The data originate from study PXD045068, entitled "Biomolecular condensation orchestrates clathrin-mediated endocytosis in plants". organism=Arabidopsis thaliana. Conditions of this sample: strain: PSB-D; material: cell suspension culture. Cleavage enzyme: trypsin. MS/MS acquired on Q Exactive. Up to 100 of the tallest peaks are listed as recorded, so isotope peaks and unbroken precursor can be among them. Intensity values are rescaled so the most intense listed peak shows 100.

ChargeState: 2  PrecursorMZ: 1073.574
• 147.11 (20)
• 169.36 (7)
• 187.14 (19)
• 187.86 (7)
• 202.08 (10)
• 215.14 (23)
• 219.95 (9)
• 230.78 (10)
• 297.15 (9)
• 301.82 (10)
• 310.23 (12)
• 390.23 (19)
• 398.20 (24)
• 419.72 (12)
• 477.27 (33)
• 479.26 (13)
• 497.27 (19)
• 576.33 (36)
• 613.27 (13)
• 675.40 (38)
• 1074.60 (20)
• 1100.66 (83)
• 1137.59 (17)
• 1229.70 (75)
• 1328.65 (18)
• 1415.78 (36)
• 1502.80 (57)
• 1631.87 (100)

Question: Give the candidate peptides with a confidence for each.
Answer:
* TINSVESWEGGVLVVVSGSVK 99%

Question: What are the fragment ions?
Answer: 147.11 y1 +K | 390.23 y4 +GSV | 477.27 y5 +S | 576.33 y6 +V | 675.40 y7 +V | 1100.66 y12 | 1229.70 y13 +E | 1415.78 y14 +W | 1502.80 y15 +S | 1631.87 y16 +E | 215.14 b2 +TI | 398.20 b4-H2O | 497.27 b5-H2O | 187.14 a2 | 202.08 int NS

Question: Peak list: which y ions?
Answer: y1, y4, y5, y6, y7, y12, y13, y14, y15 and y16.

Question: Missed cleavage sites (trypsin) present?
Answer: Zero missed sites.